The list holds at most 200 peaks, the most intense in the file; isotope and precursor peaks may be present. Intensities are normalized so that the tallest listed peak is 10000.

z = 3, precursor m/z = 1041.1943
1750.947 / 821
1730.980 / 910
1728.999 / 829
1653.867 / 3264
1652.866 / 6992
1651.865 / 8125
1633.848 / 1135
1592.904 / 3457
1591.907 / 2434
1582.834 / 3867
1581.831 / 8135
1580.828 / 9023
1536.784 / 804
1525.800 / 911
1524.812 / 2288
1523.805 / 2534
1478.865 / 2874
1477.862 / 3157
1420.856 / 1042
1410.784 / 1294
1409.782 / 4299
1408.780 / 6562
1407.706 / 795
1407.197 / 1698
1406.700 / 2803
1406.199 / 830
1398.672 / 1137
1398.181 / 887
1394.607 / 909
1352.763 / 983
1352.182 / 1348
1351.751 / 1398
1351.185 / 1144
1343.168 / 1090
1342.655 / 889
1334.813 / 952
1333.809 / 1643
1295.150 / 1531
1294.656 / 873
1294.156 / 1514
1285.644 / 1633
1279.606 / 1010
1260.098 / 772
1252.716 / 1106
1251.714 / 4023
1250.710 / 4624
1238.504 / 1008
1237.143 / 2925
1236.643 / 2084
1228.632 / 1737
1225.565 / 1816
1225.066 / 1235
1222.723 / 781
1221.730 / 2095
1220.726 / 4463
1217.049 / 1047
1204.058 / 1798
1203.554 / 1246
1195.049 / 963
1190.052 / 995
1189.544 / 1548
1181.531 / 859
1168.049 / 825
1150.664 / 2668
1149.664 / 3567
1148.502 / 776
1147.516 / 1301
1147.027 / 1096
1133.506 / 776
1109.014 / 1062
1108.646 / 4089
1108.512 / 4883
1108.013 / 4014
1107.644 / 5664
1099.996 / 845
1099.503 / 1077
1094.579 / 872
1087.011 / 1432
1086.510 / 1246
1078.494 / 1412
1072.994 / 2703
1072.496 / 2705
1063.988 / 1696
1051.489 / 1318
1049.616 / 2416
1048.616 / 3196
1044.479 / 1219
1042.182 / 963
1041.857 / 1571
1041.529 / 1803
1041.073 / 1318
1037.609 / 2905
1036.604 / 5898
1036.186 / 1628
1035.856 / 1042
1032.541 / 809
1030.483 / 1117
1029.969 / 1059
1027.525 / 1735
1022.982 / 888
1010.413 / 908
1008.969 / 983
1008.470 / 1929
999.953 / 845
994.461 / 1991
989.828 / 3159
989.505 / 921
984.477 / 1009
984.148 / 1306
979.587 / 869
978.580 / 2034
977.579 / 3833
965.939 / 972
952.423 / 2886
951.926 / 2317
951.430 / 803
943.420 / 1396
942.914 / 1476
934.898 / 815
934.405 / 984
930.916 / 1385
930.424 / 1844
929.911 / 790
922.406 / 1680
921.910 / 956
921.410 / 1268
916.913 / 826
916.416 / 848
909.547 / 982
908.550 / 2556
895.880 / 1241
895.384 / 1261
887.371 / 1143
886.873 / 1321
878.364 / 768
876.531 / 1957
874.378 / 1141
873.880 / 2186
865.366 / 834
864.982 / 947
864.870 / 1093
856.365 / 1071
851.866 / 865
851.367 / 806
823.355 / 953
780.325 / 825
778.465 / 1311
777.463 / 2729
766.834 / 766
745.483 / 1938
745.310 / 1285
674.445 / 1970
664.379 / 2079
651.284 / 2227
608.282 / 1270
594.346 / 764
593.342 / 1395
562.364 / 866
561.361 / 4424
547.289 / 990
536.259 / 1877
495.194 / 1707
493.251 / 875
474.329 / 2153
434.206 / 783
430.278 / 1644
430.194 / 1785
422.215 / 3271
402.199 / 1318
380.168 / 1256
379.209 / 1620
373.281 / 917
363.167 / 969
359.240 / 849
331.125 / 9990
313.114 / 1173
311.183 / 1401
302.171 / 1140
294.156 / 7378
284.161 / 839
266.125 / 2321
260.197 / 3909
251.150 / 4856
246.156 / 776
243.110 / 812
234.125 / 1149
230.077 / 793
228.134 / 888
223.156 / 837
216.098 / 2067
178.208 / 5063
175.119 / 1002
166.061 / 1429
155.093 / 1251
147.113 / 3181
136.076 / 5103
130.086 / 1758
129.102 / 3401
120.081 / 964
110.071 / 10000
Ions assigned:
- 147.11: y1
- 260.20: y2
- 373.28: y3
- 474.33: y4
- 561.36: y5
- 674.45: y6
- 745.48: y7
- 908.55: y8
- 1036.60: y10
- 1107.64: y11
- 1220.73: y12
- 1333.81: y13
- 1477.86: y15
- 1591.91: y16
- 864.98: y17++
- 1236.64: y24++
- 1294.16: y25++
- 1351.19: y26++
- 989.51: y28+++
- 851.37: b15++
- 951.43: b17++
- 129.10: y1-H2O
- 130.09: y1-NH3
- 1285.64: y25-NH3++
- 1342.66: y26-NH3++
- 1406.20: y27-H2O++
- 1406.70: y27-NH3++
- 942.91: b17-NH3++
- 284.16: internal-IST-H2O
- 302.17: internal-IST
- 363.17: internal-AGAY
- 380.17: internal-HQN
- 495.19: internal-HQNN[+0.9840]
- 110.07: Imm-H
- 136.08: Imm-Y
- 562.36: y5 13C
- 851.87: b15++ 13C
- 909.55: y8 13C
- 943.42: b17-NH3++ 13C
- 989.83: y28+++ 13C
- 1037.61: y10 13C
- 1108.65: y11 13C
- 1221.73: y12 13C
- 1222.72: y12 13C2
- 1237.14: y24++ 13C
- 1294.66: y25++ 13C
- 1295.15: y25++ 13C2
- 1334.81: y13 13C
- 1343.17: y26-NH3++ 13C
- 1407.20: y27-NH3++ 13C
- 1407.71: y27-NH3++ 13C2
- 1478.87: y15 13C
- 1592.90: y16 13C
Assignment: [+42.0106]-IHQNN[+0.9840]GLDTENNHNGSLLAGAYAISTLIK
Match confidence: 0.50
Alternative assignments: [+42.0106]-IHQN[+0.9840]NGLDTENNHNGSLLAGAYAISTLIK (prob. 0.15); [+42.0106]-IHQNNGLDTENNHNGSLLAGAYAISTLIK picked at isotope +1 (prob. 0.10); [+42.0106]-IHQNNGLDTENNHN[+0.9840]GSLLAGAYAISTLIK (prob. 0.10)

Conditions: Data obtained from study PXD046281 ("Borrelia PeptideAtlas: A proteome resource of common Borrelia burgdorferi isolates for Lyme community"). Organism(s): Borreliella burgdorferi. Recorded for this sample: run type: fraction series; strain: B31-5A4; extract: total proteome, high pH reversed-phase fractionation; fraction: fraction 9.